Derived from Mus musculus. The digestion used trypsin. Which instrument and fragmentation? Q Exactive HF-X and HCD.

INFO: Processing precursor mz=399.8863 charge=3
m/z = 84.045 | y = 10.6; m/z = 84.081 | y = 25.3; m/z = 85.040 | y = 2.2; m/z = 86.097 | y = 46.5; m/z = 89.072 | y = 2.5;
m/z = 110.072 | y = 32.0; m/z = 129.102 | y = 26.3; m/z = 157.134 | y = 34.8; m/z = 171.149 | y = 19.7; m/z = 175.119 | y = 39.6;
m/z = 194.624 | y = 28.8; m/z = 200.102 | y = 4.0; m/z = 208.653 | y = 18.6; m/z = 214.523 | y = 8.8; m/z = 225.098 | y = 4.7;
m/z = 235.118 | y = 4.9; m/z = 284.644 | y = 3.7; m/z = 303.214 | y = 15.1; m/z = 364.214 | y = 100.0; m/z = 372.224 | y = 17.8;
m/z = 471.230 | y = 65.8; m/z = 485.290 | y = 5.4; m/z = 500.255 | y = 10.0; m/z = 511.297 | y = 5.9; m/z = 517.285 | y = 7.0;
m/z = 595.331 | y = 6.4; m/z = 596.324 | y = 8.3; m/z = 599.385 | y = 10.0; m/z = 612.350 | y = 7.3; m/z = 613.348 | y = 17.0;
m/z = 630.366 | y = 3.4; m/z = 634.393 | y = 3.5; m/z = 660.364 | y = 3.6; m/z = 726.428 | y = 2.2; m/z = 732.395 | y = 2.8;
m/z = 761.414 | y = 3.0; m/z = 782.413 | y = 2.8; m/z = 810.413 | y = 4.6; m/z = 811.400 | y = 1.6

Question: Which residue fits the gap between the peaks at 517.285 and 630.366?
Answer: The match is leucine or isoleucine (L/I): gap 113.081, residue mass 113.084.

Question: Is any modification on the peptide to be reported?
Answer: None.

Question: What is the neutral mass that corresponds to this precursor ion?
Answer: Evaluating 3 × (m/z − 1.00728) gives 1196.637 Da.

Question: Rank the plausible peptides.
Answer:
  AQRDPLEGRR: 0.99

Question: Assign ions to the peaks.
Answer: 175.119 -> y1+ | 194.624 -> y3++ | 517.285 -> y4+ | 630.366 -> y5+ | 364.214 -> y6++ | 200.102 -> b2+ | 471.230 -> b4+ | 284.644 -> b5++ | 810.413 -> b7+ | 500.255 -> y4-NH3+ | 782.413 -> a7+ | 84.045 -> imm(E-H2O) | 86.097 -> imm(L/I)

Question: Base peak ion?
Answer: That peak, m/z 364.214, is y6++: the last 6 residues (PLEGRR), charge 2+.

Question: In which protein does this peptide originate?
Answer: Pleckstrin homology domain-containing family A member 7 (Plekha7, Q3UIL6), residues 346 to 355.

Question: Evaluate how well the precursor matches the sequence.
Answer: Compared with the calculated m/z (399.8864), the error amounts to -0.3 ppm.

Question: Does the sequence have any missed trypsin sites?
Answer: 2; cleavage was missed after R3 and R9.